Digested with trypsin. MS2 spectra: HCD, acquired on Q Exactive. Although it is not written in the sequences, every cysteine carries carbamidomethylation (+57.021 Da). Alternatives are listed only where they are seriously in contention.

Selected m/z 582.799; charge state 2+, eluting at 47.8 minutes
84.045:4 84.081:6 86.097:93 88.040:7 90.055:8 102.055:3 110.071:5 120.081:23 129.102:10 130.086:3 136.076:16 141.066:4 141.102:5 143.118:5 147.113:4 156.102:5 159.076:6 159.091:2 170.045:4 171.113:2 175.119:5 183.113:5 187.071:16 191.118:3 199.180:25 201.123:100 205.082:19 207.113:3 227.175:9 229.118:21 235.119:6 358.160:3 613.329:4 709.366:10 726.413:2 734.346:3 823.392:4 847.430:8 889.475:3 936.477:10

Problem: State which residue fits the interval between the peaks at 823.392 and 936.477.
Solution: The gap is 113.085, which matches leucine or isoleucine (L/I), residue mass 113.084.

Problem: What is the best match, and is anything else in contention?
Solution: DILDRLYADA (99%)

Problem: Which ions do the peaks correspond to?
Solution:
201.123	a(2)
86.097	L/I immonium
199.180	int(IL-CO)
229.118	b(2)
205.082	y(2)
136.076	Y immonium
187.071	y(2)-H2O
936.477	y(8)
227.175	int(IL)
90.055	y(1)
88.040	a(1)
613.329	b(5)
823.392	y(7)
889.475	b(7)
726.413	b(6)

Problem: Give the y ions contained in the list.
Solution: y1, y2, y7 and y8.